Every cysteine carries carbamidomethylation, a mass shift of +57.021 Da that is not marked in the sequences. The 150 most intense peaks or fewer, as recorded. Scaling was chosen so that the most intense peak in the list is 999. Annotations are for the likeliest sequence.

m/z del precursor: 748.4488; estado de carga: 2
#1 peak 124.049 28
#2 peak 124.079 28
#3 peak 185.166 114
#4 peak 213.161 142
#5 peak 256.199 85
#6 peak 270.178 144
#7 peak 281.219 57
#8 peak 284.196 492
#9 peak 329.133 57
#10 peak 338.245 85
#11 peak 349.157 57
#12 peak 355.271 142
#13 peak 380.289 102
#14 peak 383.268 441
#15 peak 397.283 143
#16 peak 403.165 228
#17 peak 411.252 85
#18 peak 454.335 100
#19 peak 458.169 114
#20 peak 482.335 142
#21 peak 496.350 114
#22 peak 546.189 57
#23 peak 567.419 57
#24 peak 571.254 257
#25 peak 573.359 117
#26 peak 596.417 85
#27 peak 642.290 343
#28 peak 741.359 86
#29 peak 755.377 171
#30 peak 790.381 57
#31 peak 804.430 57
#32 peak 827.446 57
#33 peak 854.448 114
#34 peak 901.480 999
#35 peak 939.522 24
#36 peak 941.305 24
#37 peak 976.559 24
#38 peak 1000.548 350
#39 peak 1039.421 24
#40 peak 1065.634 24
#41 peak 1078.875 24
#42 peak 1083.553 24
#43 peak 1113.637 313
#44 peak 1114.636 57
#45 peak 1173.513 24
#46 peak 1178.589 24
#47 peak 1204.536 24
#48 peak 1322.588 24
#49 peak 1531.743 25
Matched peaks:
573.359  y5
804.430  y7
901.480  y8
1000.548  y9
1113.637  y10
284.196  b3
383.268  b4
496.350  b5
256.199  a3
355.271  a4
185.166  int(LV-CO)
213.161  int(LV)
403.165  int(CEL)
458.169  int(PACE)
571.254  int(PACEL)
642.290  int(PACELA)
1114.636  y10 iso1
Hits: {"LGLVLVPACELAIK": 0.90}
Modified residues: only the fixed ones
Theoretical neutral mass: 1494.8844 Da
Precursor error: -0.9 ppm
Bonds covered: 6 of 13
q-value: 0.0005
Measured neutral mass: 1494.883 Da
Residues whose order the peaks leave open: L1-L3, A8-C9, E10-K14

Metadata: Sample from Cicer arietinum. Experimental condition: material: seed; extract: TiO2 phosphopeptide enrichment. The peptides come from proteins digested with trypsin. The spectra were recorded on TripleTOF 6600.